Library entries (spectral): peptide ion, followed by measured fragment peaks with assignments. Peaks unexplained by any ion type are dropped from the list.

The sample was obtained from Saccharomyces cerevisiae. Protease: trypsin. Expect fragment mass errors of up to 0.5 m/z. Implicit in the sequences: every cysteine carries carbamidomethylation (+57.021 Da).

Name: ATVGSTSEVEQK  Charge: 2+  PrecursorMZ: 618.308
254.2 21 b3-H2O+
275.2 35 y2+
404.3 45 y3+
503.3 14 y4+
532.3 47 y10++
582.8 14 y11++
586.3 11 b7-H2O+
609.3 44 parent-H2O++
632.4 10 y5+
820.4 37 y7+
821.5 12 y7+ isotope
907.5 44 y8+
908.5 22 y8+ isotope
964.5 100 y9+
965.5 14 y9+ isotope
1063.6 22 y10+
1064.6 10 y10+ isotope
P(correct): 99%

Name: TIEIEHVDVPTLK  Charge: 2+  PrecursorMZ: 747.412
260.2 44 y2+
454.8 50 y8++
458.3 99 y4+
459.3 30 y4+ isotope
557.4 36 y5+
568.3 29 b5-H2O+
696.9 27 y12++
723.4 100 b6+
908.6 27 y8+
1036.6 33 b9+
1037.6 43 y9+
1150.7 25 y10+
1279.7 37 y11+
P(correct): 99%